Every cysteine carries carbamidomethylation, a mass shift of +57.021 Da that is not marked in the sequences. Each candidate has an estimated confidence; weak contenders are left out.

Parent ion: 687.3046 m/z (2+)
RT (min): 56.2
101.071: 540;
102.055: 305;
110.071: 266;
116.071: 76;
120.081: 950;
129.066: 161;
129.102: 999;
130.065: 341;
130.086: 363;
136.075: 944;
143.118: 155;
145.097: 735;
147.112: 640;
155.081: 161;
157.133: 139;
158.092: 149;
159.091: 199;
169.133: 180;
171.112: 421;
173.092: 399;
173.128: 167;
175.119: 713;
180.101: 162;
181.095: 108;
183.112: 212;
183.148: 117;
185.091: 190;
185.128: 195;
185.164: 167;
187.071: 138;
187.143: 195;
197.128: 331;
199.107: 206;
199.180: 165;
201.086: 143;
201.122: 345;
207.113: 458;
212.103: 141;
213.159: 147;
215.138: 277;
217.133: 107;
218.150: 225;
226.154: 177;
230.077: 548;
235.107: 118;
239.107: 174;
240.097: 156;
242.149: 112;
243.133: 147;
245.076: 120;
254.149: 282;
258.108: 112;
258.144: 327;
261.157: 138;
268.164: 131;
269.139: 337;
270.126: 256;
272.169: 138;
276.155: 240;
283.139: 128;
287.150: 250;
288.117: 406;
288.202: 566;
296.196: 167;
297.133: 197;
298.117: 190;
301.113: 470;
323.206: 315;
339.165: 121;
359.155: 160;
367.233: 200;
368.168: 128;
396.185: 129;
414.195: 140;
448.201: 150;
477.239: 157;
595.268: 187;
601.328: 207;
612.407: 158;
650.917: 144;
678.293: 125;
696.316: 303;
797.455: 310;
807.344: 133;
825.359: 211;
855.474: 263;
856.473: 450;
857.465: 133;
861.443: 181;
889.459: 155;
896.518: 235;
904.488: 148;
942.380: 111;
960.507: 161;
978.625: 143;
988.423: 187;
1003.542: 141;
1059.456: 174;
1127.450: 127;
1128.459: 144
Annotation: 147.112 y(1); 276.155 y(2); 448.201 y(4); 595.268 y(5); 696.316 y(6); 825.359 y(7); 988.423 y(8); 1059.456 y(9); 678.293 b(5); 129.102 y(1)-18; 130.086 y(1)-17; 258.144 y(2)-18; 807.344 y(7)-18; 297.133 b(2)-18; 298.117 b(2)-17; 368.168 b(3)-18; 101.071 a(1); 287.150 a(2); 102.055 imm E; 120.081 imm F; 136.075 imm Y; 159.091 imm W
Proposed peptide: QWAYETFGDEK - 0.99
Monoisotopic mass: 1372.5935 Da
Intensity explained: 31%
Measured neutral mass: 1372.595 Da
Residues the ladder does not order: Q1-W2, G8-D9

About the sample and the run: The sample was sourced from Phaeocystis antarctica. Cleavage enzyme: trypsin. The instrument used was Q Exactive.